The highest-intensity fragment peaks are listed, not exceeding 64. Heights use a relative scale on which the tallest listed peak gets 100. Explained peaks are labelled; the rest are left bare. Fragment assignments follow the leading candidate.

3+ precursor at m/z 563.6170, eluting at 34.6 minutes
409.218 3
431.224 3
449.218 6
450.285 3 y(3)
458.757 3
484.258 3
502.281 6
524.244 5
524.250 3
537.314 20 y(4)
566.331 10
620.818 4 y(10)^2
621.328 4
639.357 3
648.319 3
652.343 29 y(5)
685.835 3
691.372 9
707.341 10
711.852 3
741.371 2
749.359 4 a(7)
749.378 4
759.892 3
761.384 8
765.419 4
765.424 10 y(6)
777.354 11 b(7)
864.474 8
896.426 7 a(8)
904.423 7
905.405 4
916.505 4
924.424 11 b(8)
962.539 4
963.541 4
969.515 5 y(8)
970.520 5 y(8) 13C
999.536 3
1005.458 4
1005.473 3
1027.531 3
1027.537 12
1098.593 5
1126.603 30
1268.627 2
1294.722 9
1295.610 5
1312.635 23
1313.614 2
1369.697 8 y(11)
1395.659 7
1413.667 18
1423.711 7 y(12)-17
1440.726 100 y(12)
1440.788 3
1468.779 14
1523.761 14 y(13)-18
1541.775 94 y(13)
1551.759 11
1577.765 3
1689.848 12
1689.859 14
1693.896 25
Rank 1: FTAERDGFLDSFRK
Posterior probability: 0.99
Chemical formula: C76H113N21O23; Calculated monoisotopic mass: 1687.8318 Da; Precursor error: -1.6 ppm; Explained intensity: 50%; Bond coverage: 10 of 13; Observed mass: 1687.829 Da

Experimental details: Sample species: Chryseobacterium nematophagum. Experimental condition: material: culture supernatant (secreted proteins); time: overnight culture; extract: TCA precipitation. Digestion of the proteins employed trypsin. Spectrometer: timsTOF HT.